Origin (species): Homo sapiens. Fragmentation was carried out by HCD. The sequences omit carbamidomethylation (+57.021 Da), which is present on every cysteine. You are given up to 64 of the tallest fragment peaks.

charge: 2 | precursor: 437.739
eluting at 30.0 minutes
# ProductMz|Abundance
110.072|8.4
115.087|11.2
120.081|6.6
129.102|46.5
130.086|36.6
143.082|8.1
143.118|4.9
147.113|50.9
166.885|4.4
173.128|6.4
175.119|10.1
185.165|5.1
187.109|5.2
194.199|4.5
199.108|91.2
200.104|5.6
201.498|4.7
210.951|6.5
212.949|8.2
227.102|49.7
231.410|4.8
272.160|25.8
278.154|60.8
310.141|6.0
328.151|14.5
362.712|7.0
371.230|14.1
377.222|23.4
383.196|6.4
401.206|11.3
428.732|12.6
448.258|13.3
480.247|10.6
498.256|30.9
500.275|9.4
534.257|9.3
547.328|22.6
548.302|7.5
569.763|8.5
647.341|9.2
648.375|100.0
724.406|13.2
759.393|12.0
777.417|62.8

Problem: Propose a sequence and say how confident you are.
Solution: PETVAVMK
Chance of being right: 99%

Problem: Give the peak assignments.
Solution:
129.102	y1-H2O
130.086	y1-NH3
147.113	y1
199.108	a2
227.102	b2
272.160	int(TVA)
278.154	y2
310.141	b3-H2O
328.151	b3
371.230	int(TVAV)
377.222	y3
401.206	int(ETVA)
428.732	parent-H2O++
448.258	y4
480.247	b5-H2O
498.256	b5
547.328	y5
648.375	y6
777.417	y7

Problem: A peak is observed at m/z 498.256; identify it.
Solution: For m/z 498.256, the assignment is b5: the first 5 residues (PETVA), charge 1+.

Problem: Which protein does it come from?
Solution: Carboxypeptidase M (CPM, P14384), residues 169 to 176.

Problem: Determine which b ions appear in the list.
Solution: b2, b3 and b5.

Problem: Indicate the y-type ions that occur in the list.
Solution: y1, y2, y3, y4, y5, y6 and y7.